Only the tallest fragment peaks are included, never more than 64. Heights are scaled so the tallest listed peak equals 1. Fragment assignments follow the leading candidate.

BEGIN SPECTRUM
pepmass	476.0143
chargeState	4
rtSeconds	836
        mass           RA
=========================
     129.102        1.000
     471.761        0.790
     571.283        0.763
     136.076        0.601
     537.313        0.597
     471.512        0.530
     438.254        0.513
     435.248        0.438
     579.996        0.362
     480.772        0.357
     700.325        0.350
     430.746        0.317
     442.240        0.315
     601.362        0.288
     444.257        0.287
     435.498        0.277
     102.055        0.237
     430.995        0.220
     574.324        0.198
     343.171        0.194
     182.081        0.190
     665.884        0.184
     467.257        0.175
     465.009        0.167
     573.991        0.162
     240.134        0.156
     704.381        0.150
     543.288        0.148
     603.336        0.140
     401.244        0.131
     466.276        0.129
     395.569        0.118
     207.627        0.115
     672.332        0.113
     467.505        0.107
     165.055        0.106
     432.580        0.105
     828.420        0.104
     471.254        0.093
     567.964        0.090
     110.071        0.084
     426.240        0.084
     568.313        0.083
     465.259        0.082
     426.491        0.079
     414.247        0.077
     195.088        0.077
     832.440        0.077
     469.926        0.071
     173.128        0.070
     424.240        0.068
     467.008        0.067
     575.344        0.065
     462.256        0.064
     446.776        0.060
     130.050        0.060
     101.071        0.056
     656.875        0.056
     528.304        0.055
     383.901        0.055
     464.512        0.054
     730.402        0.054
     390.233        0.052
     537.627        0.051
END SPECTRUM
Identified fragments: y1+ +Y (182.081), y3+ +RK (466.276), y4+ +H (603.336), y5+ +T (704.381), y6+ +Q (832.440), y7++ +K (480.772), y8++ +I (537.313), y9++ +K (601.362), y9+++ (401.244), y10++ +E (665.884), y10+++ (444.257), y11++ +E (730.402), b3+ +GRE (343.171), b4+ +V (442.240), b5+ +E (571.283), b6+ +E (700.325), b7+ +K (828.420), b8++ +I (471.254), b14+++ (573.991), y8-H2O++ (528.304), y10-H2O++ (656.875), a4+ (414.247), a5+ (543.288), a6+ (672.332), prec-H2O++++ (471.512), prec-NH3++++ (471.761), immonium Q (101.071), immonium E (102.055), immonium H (110.071), immonium Y (136.076), b14+++ isotope (574.324)
Ranked matches:
- GREVEEKIKQTHRKY 99%
Mods: none
Chemical formula: C82H137N27O25
Monoisotopic mass: 1900.0279 Da
Precursor mass error: +0.1 ppm
Intensity explained: 58%
Backbone bonds with an ion: 11 of 14
Protein's organism: Homo sapiens
Order taken from the database: G1-E3, R13-K14

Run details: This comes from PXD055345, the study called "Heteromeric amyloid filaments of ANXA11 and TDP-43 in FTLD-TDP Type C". Biological source: Homo sapiens. Sample details: material: prefrontal cortex, sarkosyl-insoluble filament extract; clinical group: FTLD-TDP type C; extract: sarkosyl-insoluble, chymotrypsin digest; fraction: 3. Proteins were digested with chymotrypsin. Fragmentation was carried out by HCD, with Q Exactive Plus as the instrument.